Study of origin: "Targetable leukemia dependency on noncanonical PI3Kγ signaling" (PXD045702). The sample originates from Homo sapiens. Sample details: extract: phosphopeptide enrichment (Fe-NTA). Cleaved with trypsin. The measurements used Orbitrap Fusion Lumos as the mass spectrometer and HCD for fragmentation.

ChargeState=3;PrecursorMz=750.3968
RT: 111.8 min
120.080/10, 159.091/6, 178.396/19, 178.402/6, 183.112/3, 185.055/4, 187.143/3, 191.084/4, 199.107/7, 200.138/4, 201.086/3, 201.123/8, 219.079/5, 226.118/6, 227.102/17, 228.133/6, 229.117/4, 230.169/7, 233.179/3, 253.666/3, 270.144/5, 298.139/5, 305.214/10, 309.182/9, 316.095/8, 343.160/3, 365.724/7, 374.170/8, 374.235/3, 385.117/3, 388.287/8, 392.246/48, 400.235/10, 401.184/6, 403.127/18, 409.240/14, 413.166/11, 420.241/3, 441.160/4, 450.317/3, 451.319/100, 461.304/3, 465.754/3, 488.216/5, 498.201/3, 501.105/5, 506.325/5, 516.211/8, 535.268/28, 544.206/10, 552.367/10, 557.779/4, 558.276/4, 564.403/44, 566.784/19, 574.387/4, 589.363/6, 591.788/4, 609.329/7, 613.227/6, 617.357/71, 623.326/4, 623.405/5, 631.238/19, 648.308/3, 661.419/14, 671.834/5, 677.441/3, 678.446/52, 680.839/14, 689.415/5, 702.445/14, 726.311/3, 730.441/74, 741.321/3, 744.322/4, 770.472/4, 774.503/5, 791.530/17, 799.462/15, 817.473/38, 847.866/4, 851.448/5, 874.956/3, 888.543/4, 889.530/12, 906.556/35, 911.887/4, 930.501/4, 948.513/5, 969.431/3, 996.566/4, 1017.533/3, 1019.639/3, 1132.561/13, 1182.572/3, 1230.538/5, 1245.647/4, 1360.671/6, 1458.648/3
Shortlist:
1. [TMTpro]-SPQISMS[Phospho]DIDLNLK[TMTpro] [near certain]
Calculated monoisotopic mass: 2248.1671 Da | Precursor error: +0.6 ppm | Explained intensity: 61% | Cleavages seen: 11 of 13 | From protein: Neuroblast differentiation-associated protein AHNAK (AHNAK, Q09666) | Protein positions: 4516-4529 | Organism: Homo sapiens | Neutral mass: 2248.169 Da | Residues the ladder does not order: P2-Q3, S7-D8
Fragment ions: y1 (451.319), y2 (564.403), y3 (678.446), y4 (791.530), y5 (906.556), y6 (1019.639), b1 (392.246), b3 (617.357), b4 (730.441), b5 (817.473), b6 (948.513), b8 (1230.538), b10 (1458.648), y3-NH3 (661.419), y4-NH3 (774.503), y5-H2O (888.543), y5-NH3 (889.530), b5-H2O (799.462), b6-H2O (930.501), b7-H3PO4 (1017.533), b8-H3PO4 (1132.561), b9-H3PO4 (1245.647), b10-H3PO4 (1360.671), a2 (461.304), a3 (589.363), a4 (702.445), int(IS-H2O) (183.112), int(SM-CO) (191.084), int(LN-CO) (200.138), int(IS) (201.123), int(SM) (219.079), int(PQ) (226.118), int(LN) (228.133), int(DI) (229.117), int(DLN) (343.160), int(SMS[Phospho]D) (501.105), cleaved tag (305.214)